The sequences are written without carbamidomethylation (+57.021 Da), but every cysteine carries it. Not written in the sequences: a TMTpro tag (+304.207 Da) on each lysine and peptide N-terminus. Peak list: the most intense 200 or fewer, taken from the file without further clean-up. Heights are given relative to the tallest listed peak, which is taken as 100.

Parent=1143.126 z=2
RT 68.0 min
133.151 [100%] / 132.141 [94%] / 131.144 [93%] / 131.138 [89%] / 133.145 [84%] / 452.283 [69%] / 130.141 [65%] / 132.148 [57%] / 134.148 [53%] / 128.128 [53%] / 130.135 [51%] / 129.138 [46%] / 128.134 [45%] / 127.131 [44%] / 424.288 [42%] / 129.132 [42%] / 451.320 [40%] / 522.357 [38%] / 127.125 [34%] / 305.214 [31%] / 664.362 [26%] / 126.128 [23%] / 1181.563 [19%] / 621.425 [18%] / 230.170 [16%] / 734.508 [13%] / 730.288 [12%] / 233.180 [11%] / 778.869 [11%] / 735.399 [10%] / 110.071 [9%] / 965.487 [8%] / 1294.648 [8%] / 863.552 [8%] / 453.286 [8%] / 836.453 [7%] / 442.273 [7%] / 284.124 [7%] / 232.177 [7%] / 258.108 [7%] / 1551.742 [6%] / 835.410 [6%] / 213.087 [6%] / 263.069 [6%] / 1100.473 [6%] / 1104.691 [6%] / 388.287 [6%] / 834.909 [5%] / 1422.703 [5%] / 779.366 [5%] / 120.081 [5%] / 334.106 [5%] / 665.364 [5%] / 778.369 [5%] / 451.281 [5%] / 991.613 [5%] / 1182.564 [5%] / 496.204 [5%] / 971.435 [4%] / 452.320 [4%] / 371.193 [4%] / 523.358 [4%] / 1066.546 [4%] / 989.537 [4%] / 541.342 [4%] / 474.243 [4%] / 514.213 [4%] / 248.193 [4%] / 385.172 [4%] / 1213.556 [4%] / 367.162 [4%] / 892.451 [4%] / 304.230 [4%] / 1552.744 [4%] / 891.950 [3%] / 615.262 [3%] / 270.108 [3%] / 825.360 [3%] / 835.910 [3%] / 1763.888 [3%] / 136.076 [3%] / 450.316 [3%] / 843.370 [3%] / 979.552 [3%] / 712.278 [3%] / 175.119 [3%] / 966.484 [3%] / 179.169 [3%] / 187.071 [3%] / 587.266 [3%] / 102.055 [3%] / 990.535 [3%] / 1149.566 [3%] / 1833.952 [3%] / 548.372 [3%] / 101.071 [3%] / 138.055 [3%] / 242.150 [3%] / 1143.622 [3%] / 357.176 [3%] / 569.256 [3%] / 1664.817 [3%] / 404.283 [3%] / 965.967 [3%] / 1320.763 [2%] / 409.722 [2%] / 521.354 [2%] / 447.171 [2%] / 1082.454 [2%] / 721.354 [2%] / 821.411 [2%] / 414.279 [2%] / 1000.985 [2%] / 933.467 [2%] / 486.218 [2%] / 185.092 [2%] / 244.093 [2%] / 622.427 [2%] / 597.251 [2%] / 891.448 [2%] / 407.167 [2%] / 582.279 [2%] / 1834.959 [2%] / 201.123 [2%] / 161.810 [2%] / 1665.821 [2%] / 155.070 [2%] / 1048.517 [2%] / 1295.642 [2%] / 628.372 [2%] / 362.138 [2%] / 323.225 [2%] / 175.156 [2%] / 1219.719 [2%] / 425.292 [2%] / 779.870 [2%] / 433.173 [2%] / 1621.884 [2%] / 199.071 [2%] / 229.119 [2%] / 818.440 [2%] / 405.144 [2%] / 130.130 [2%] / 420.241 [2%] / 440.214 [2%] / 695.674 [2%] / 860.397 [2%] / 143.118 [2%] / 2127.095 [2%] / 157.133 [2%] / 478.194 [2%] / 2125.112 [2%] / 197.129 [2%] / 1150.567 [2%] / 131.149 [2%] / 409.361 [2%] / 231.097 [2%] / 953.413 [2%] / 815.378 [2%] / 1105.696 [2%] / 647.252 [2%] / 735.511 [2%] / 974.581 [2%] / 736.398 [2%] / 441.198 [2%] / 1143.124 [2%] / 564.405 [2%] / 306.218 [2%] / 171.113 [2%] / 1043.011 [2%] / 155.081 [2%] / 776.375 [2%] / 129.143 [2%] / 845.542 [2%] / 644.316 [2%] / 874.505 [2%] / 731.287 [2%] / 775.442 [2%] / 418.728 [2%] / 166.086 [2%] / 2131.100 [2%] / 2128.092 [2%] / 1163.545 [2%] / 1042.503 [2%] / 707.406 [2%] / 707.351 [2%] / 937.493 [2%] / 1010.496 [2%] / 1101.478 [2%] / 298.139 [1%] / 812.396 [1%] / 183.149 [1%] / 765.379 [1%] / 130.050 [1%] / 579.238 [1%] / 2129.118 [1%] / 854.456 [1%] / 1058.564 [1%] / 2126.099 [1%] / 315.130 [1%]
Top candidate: FPDATETDLQELVAK, probability 0.99
Modified residues: only the fixed ones | Explained intensity: 82% | Backbone bonds with an ion: 13 of 14 | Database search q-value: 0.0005 | Source protein: Vitamin D-binding protein (GC, Q3MHN5) | Taxon: Bos taurus | Stretches of unproven order: P2-D3
Fragment assignments: 133.151 tag reporter; 132.141 tag reporter; 131.144 tag reporter; 131.138 tag reporter; 133.145 tag reporter; 452.283 b1; 130.141 tag reporter; 132.148 tag reporter; 134.148 tag reporter; 128.128 tag reporter; 130.135 tag reporter; 129.138 tag reporter; 128.134 tag reporter; 127.131 tag reporter; 424.288 a1; 129.132 tag reporter; 451.320 y1; 522.357 y2; 127.125 tag reporter; 305.214 cleaved tag; 664.362 b3; 126.128 tag reporter; 1181.563 b8; 621.425 y3; 734.508 y4; 735.399 b4; 965.487 b6; 1294.648 b9; 863.552 y5; 453.286 b1 isotope; 836.453 b5; 284.124 internal PDA; 258.108 internal QE; 1551.742 b11; 213.087 internal PD; 1104.691 y7; 1422.703 b10; 120.081 immonium F; 665.364 b3 isotope; 991.613 y6; 1182.564 b8 isotope; 452.320 y1 isotope; 371.193 internal LQE; 523.358 y2 isotope; 1066.546 b7; 514.213 internal PDATE; 385.172 internal PDAT; 1552.744 b11 isotope; 615.262 internal PDATET; 1763.888 b13; 966.484 b6 isotope; 187.071 internal DA; 102.055 immonium E; 1833.952 y14; 101.071 immonium Q; 242.150 internal LQ; 1143.622 p++ isotope; 357.176 internal DLQ; 1664.817 b12; 1320.763 y9; 447.171 internal TETD; 486.218 internal DLQE; 185.092 internal PD-CO; 622.427 y3 isotope; 1834.959 y14 isotope; 201.123 internal DL-CO; 1665.821 b12 isotope; 1048.517 b7-H2O; 1295.642 b9 isotope; 1219.719 y8; 425.292 a1 isotope; 1621.884 y12; 229.119 internal DL; 818.440 b5-H2O; 130.130 tag reporter; 143.118 internal VA-CO; 131.149 tag reporter; 231.097 internal TE; 1105.696 y7 isotope; 735.511 y4 isotope; 974.581 y6-NH3; 736.398 b4 isotope; 1143.124 p++; 306.218 cleaved tag isotope; 171.113 internal VA; 129.143 tag reporter; 845.542 y5-H2O; 1163.545 b8-H2O; 707.406 a4; 937.493 a6

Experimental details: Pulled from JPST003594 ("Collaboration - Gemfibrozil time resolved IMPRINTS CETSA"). Taxonomy: Homo sapiens. Sample details: strain: PC3; fraction: 8. The digest was prepared with trypsin. Spectra were acquired by HCD fragmentation; the instrument was Q Exactive.